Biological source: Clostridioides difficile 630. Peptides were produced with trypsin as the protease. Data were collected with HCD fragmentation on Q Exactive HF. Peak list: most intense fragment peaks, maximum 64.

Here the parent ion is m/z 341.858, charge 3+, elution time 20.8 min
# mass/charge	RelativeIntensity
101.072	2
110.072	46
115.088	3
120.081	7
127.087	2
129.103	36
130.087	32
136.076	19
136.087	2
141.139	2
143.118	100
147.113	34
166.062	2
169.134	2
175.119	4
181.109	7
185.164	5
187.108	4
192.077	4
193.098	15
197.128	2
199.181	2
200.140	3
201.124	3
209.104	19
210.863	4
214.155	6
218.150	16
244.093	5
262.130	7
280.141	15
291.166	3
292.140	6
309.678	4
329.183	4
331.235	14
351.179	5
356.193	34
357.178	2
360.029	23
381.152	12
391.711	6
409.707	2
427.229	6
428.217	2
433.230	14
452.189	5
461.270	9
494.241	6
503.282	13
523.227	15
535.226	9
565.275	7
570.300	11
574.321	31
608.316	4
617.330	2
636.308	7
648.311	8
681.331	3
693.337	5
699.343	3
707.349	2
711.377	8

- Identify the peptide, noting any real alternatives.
    [Carbamidomethyl]-IAAHAGDIAK - high

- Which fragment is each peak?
  110.072 H immonium | 129.103 y(1)-H2O | 130.087 y(1)-NH3 | 143.118 a(1) | 147.113 y(1) | 181.109 int. AH-CO | 200.140 y(2)-H2O | 201.124 y(2)-NH3 | 209.104 int. AH | 214.155 a(2) | 218.150 y(2) | 244.093 int. AGD | 280.141 int. AAH | 331.235 y(3) | 351.179 int. AAHA | 356.193 y(7)++ | 357.178 int. AGDI | 381.152 int. HAGD | 391.711 y(8)++ | 427.229 y(9)++ | 503.282 y(5) | 574.321 y(6) | 693.337 b(7) | 711.377 y(7)

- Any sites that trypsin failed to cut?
  None.

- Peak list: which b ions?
  b7.

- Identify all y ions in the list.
  y1, y2, y3, y5, y6, y7, y8 and y9.

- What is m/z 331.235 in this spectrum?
  The peak at m/z 331.235 is assigned to y(3), which represents the last 3 residues (IAK), charge 1+.